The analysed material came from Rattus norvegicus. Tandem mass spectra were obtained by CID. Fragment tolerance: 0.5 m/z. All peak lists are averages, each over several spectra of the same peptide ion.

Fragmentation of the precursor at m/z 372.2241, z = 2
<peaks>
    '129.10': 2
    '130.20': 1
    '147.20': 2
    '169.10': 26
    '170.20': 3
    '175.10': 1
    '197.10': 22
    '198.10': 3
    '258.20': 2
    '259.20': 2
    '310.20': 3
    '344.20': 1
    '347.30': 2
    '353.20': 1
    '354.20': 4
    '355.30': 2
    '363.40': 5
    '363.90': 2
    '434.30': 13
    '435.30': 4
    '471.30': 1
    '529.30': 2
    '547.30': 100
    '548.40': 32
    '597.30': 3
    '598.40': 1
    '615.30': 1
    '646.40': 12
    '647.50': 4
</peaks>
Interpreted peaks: 169.10 = a2 | 175.10 = y1 | 197.10 = b2 | 310.20 = b3 | 363.40 = precursor-H2O 2+ | 434.30 = y4 | 435.30 = y4 M+1 | 547.30 = y5 | 548.40 = y5 M+1
ID: VPLSATR
Chance of being right: 95%
Elemental formula: C32H58N10O10
Monoisotopic mass: 742.4337 Da
Share of listed intensity explained: 80%
Residues whose order the peaks leave open: V1-P2, S4-T6